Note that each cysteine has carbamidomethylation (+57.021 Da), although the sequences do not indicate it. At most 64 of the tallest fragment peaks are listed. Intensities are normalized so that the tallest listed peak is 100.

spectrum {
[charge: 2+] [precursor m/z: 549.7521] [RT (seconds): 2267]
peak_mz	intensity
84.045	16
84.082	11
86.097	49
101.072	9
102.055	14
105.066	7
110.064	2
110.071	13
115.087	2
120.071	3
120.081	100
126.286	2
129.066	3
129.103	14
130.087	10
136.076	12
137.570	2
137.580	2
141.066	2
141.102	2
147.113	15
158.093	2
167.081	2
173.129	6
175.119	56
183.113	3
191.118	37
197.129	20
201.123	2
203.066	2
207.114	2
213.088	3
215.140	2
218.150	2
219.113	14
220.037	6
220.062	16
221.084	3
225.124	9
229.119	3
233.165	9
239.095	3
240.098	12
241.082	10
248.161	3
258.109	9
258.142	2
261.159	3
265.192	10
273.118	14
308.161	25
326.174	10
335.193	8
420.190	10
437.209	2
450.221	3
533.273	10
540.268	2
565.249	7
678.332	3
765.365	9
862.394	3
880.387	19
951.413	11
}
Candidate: FADSLDDSTK (very strong, 99%)
Modifications: none
Calculated mass: 1097.4877 Da
Share of listed intensity explained: 47%
Cleavages seen: 8 of 9
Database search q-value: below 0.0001
From protein: Mesencephalic astrocyte-derived neurotrophic factor homolog (Manf, Q9XZ63)
Location: 38-47
Precursor neutral mass: 1097.490 Da
Ion assignments: Imm-F (120.081), Imm-L/I (86.097), a2 (191.118), y8 (880.387), y1 (147.113), y1-H2O (129.103), b2 (219.113), Imm-K-NH3 (84.082), y1-NH3 (130.087), y7 (765.365), y3 (335.193), y5 (565.249), internal SL-CO (173.129), y6 (678.332), y4 (450.221), internal LD (229.119), y2 (248.161), internal SL-H2O (183.113), internal SL (201.123), internal DS (203.066)

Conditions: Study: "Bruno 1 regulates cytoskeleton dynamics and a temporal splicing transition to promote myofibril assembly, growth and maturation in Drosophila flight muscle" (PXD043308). Organism: Drosophila melanogaster. Sample details: material: flight muscle. The peptides come from proteins digested with trypsin. Acquired on Q Exactive HF with HCD.